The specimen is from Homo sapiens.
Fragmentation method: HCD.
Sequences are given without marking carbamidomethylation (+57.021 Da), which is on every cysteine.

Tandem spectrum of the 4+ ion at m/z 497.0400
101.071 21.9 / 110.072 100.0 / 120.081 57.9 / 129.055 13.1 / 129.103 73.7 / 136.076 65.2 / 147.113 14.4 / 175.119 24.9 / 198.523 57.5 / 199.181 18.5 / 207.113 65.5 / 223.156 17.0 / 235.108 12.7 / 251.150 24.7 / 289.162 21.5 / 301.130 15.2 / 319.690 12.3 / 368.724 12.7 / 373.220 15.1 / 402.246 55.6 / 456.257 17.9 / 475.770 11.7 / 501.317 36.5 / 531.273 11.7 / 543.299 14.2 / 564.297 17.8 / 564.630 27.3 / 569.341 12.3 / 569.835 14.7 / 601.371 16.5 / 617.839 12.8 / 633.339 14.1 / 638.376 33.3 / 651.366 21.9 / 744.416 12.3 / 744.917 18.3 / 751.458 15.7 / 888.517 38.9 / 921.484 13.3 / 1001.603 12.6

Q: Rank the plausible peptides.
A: KLGAQSVYHLHIHVLGGR (90%)

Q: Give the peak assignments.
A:
| m/z | ion |
|---|---|
| 101.071 | imm Q |
| 110.072 | imm H |
| 136.076 | imm Y |
| 175.119 | y1 |
| 223.156 | int. HL-CO |
| 251.150 | int. HL |
| 289.162 | y3 |
| 301.130 | int. YH |
| 319.690 | y6++ |
| 402.246 | y4 |
| 501.317 | y5 |
| 569.835 | y10++ |
| 617.839 | b11++ |
| 638.376 | y6 |
| 651.366 | y11++ |
| 744.416 | y13++ |
| 744.917 | y13++ M+1 |
| 751.458 | y7 |
| 888.517 | y8 |
| 1001.603 | y9 |

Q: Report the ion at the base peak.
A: m/z 110.072 is imm H: the immonium ion of histidine.

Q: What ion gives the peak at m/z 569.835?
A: The ion y10++ gives the peak at m/z 569.835; it corresponds to the last 10 residues (HLHIHVLGGR), charge 2+.